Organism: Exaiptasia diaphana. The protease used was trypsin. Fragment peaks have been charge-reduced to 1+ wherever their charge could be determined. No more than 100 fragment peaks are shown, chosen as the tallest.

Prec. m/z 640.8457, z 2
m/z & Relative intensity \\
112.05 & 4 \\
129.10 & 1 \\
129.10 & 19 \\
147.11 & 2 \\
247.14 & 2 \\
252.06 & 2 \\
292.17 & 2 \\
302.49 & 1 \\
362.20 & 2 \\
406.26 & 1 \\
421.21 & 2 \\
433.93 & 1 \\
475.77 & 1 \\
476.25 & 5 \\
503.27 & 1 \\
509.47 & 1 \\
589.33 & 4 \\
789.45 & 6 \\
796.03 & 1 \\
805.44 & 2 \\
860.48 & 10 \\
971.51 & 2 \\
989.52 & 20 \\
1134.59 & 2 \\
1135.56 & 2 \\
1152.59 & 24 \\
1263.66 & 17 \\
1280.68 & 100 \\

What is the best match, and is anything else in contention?
KYEASLINSQK - confident, 99%

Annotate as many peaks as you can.
p = 1280.68, y10 = 1152.59, y9 = 989.52, y1-H2O = 129.10, y8 = 860.48, y7 = 789.45, y4 = 476.25, y5 = 589.33, y1 = 147.11, b2 = 292.17, y10-NH3 = 1135.56, b3 = 421.21, b7 = 805.44, y3 = 362.20, y9-H2O = 971.51

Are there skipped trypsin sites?
After K1; 1 in total.

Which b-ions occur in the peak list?
b2, b3 and b7.